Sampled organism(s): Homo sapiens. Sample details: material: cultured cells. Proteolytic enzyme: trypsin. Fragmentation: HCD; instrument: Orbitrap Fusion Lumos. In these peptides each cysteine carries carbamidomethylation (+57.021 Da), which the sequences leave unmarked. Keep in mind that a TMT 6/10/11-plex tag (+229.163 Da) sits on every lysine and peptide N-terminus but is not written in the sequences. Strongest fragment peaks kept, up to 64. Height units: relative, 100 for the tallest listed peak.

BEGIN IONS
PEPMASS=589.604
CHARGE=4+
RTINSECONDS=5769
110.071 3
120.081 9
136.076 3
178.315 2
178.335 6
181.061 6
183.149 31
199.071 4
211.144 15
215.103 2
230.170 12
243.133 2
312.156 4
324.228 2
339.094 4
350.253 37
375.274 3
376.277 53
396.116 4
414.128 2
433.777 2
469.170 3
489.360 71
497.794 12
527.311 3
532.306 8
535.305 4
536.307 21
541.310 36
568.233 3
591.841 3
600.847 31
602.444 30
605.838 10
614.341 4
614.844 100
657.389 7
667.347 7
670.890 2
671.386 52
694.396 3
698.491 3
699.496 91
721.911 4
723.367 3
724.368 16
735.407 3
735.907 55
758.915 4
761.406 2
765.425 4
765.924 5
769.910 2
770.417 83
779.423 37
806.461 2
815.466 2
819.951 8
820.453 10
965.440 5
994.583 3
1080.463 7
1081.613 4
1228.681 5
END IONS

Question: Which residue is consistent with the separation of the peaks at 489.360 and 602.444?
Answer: The gap comes to 113.084. The residue that fits is leucine or isoleucine (L/I), residue mass 113.084.

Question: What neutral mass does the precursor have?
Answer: 2354.387 Da; that is (m/z − 1.00728) times 4.

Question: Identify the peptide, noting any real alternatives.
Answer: {"KMFESFIESVPLLK": 0.99}

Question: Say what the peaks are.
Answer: 120.081 = imm(F); 183.149 = internal PL-CO; 211.144 = internal PL; 230.170 = cleaved tag; 243.133 = internal IE; 324.228 = internal PLL; 350.253 = y4++; 376.277 = y1; 489.360 = y2; 497.794 = b4++; 532.306 = b5-H2O++; 541.310 = b5++; 602.444 = y3; 605.838 = b6-H2O++; 614.844 = b6++; 671.386 = b7++; 699.496 = y4; 735.907 = b8++; 770.417 = b9-H2O++; 779.423 = b9++; 819.951 = b10-H2O++; 820.453 = b10-NH3++; 994.583 = b4; 1081.613 = b5; 1228.681 = b6

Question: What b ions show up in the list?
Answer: b4, b5, b6, b7, b8 and b9.